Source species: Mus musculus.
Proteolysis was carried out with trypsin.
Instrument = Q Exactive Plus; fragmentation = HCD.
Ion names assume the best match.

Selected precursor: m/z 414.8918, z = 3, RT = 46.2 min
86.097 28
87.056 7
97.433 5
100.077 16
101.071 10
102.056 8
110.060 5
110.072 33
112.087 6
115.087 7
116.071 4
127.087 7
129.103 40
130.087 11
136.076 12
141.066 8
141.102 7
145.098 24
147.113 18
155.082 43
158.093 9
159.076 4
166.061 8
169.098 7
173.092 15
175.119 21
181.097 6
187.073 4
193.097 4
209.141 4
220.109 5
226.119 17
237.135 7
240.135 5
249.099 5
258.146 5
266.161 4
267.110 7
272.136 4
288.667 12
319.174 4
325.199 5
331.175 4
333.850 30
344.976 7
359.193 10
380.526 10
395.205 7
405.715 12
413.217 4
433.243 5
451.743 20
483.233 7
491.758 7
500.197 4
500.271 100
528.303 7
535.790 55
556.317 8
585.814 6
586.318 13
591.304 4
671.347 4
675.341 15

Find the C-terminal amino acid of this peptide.
R, arginine.

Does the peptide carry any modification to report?
No.

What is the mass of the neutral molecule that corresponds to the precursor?
1241.654 Da = 3 × (m/z − 1.00728).

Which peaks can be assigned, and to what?
y1+: 175.119
y3+: 319.174
y7+: 675.341
y9++: 451.743
y10++: 500.271
y10+++: 333.850
y11++: 535.790
y12++: 586.318
b2+: 173.092
y1-NH3+: 158.093
y10-NH3++: 491.758
b2-H2O+: 155.082
b3-H2O+: 226.119
a2+: 145.098
AS-H2O internal: 141.066
AP-CO internal: 141.102
AS internal: 159.076
AP internal: 169.098
APA internal: 240.135
PAR internal: 325.199
Imm-R-NH3: 112.087

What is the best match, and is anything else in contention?
ATAPARPASTSGR
Certainty: 99%